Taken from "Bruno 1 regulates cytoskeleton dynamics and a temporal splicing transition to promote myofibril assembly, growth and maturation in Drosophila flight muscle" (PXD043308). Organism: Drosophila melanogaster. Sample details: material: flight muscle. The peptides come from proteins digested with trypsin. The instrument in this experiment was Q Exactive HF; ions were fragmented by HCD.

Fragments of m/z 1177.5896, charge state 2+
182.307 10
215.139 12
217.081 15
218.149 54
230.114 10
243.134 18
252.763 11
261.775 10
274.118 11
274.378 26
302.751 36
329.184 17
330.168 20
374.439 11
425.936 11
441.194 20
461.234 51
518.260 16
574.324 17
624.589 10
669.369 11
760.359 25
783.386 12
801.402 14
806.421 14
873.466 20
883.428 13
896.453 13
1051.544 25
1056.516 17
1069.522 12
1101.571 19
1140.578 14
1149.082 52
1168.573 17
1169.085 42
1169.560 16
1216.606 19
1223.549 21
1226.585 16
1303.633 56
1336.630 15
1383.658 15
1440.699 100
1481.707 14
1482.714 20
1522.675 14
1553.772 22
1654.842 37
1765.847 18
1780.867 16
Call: LESELQTLHSDLDE[Carbamidomethyl]LLNEAK [75%]
Neutral mass: 2353.165 Da
Peak labels: 215.139 [a2], 217.081 [int. ES], 218.149 [y2], 230.114 [int. QT], 243.134 [b2], 329.184 [y3-H2O], 330.168 [b3], 441.194 [b4-H2O], 461.234 [y4], 574.324 [y5], 783.386 [b7-H2O], 801.402 [b7], 873.466 [y7], 883.428 [y15-NH3^2], 1051.544 [b9], 1056.516 [y18^2], 1101.571 [y9], 1168.573 [prec-H2O^2], 1169.085 [prec-NH3^2], 1216.606 [y10], 1303.633 [y11], 1440.699 [y12], 1481.707 [b13], 1482.714 [b13 M+1], 1553.772 [y13], 1654.842 [y14], 1765.847 [y15-NH3], 1780.867 [b15]